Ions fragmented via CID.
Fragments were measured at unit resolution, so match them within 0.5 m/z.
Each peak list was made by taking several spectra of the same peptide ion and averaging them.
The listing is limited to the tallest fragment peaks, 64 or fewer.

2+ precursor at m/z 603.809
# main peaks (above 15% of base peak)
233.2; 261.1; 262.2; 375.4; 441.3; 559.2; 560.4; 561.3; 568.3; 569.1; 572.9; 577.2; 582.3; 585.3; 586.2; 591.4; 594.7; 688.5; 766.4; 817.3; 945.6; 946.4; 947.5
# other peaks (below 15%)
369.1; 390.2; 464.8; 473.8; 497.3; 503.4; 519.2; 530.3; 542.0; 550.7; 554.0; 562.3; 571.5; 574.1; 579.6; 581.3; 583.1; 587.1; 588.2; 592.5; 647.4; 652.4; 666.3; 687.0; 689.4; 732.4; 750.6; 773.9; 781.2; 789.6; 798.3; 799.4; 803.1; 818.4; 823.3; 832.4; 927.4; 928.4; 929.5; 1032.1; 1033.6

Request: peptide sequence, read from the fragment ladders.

Precursor m/z 603.809 at 2+ works out to 1205.603 Da neutral mass.

y ions: C-terminus first, starting mass water plus a proton (19.018):
y2 262.2: +243.2 = a mass that would fit D + K/Q, or E + N, or G + W, or R + S
y3 375.4: +113.2 = L/I
y4 503.4: +128.0 = K/Q
y5 560.4: +57.0 = G
y6 688.5: +128.1 = K/Q
y7 817.3: +128.8 = E
y8 946.4: +129.1 = E
The last y ion falls 260.2 short of MH+, which corresponds to a mass that would fit E + M, or F + L/I, or L/I + M(+15.99), or P + Y

Take a proton (1.007) as the start and read the b series from the N-terminus:
b2 261.1: +260.1 = a mass that would fit E + M, or F + L/I, or L/I + M(+15.99), or P + Y
b3 390.2: +129.1 = E
b4 519.2: +129.0 = E
b5 647.4: +128.2 = K/Q
b7 832.4: +185.0 = a mass that would fit A + N, or G + K/Q
b8 945.6: +113.2 = L/I
Spacing between the final b ion and MH+ minus water: 243.0 = a mass that would fit D + K/Q, or E + N, or G + W, or R + S

Result: {260.1}EE(K/Q)G(K/Q)L{243.2}, incomplete where a mass is shown. Read L as L or I.

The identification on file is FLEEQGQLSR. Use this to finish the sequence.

260.1 = FL (calculated 260.152)
243.2 = SR (calculated 243.133)
The peptide's calculated mass is 1205.604 Da.

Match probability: 0.99
Ions assigned: 233.2: a2 | 261.1: b2 | 262.2: y2 | 375.4: y3 | 390.2: b3 | 473.8: y8^2 | 503.4: y4 | 519.2: b4 | 530.3: y9^2 | 560.4: y5 | 561.3: y5+i | 594.7: parent-H2O^2 | 647.4: b5 | 688.5: y6 | 689.4: y6+i | 817.3: y7 | 818.4: y7+i | 832.4: b7 | 927.4: b8-H2O | 928.4: b8-NH3 or y8-H2O | 929.5: y8-NH3 | 945.6: b8 | 946.4: y8 | 947.5: y8+i